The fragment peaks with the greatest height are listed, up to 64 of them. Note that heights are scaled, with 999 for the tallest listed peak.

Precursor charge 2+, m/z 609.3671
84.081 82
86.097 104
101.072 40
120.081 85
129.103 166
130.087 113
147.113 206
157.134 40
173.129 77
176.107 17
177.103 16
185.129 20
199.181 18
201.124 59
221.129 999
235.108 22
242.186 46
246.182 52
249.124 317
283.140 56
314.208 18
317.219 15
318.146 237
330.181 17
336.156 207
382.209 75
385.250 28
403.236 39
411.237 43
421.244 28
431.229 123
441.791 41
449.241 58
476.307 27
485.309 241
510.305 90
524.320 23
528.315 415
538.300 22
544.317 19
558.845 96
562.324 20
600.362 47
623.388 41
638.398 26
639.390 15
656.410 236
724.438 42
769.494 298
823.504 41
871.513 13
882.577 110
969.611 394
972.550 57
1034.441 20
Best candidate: TFSIIKPNAVK, near certain, 99%
Modified residues: none
Molecular formula: C57H96N14O15
Share of listed intensity explained: 91%
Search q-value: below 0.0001
Source protein: Nucleoside diphosphate kinase (ndk, Q7N710)
Species: Photorhabdus laumondii
Stretches of unproven order: P7-N8
Labelled peaks:
ion	m/z
imm K-17	84.081
imm L/I	86.097
imm F	120.081
y(1)-18	129.103
y(1)-17	130.087
y(1)	147.113
int(SI-28)	173.129
int(SI)	201.124
a(2)	221.129
int(FS)	235.108
int(IK)	242.186
y(2)	246.182
b(2)	249.124
int(PNA)	283.140
int(SII)	314.208
y(3)	317.219
b(3)-18	318.146
b(3)	336.156
int(PNAV)	382.209
y(7)(2+)	385.250
int(KPNA)	411.237
a(4)	421.244
b(4)-18	431.229
y(8)(2+)	441.791
b(4)	449.241
y(9)-18(2+)	476.307
y(9)(2+)	485.309
y(5)	528.315
b(5)-18	544.317
y(10)(2+)	558.845
b(5)	562.324
precursor-18(2+)	600.362
y(6)-17	639.390
y(6)	656.410
y(7)	769.494
y(8)	882.577
y(9)	969.611
b(9)	972.550

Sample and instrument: The sample was obtained from Photorhabdus laumondii. Protease for the digest: trypsin. The measurements were made on Q Exactive.